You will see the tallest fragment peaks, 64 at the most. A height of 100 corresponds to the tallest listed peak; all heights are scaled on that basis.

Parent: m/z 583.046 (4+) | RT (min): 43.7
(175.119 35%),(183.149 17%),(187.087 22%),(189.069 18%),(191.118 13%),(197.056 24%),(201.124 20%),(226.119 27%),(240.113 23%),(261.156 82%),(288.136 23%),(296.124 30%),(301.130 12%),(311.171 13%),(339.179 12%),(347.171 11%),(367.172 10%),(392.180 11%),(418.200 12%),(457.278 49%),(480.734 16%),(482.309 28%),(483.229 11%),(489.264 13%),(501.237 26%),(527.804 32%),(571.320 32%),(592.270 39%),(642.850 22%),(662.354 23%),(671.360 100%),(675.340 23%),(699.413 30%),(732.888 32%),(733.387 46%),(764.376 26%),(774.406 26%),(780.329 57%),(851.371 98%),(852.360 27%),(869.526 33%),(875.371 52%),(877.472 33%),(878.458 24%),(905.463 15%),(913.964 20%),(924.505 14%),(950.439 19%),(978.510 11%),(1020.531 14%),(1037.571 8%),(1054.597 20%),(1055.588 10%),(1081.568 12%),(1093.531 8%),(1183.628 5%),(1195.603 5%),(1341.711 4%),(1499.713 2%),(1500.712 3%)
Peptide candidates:
#1 MGWKEGEGLGTEGQGIKNPVNK [99%]
Modifications: none | Theoretical neutral mass: 2328.1532 Da | Intensity explained: 36% | Cleavages seen: 11 of 21 | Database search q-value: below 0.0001 | Species: Mus musculus | Neutral mass: 2328.155 Da | Residues whose order the peaks leave open: M1-G2, W3-K4, E5-G8, T11-E12, G13-Q14, G15-I16, P19-V20, N21-K22
Peak assignments: y13^2 671.360, y2 261.156, b8 875.371, y4 457.278, y8 869.526, y10^2 527.804, y5 571.320, y6 699.413, y13-H2O^2 662.354, y12^2 642.850, y18^2 913.964, y10 1054.597, b2 189.069, int. NPV 311.171, y10-NH3 1037.571, y13 1341.711

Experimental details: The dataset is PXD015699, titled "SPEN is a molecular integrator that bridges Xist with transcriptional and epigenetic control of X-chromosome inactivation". The sample derives from Mus musculus. Conditions of this sample: material: nuclear extract; extract: GFP-trap immunoprecipitate. The proteins had been digested by trypsin. Instrument: Q Exactive HF-X (fragmentation by HCD).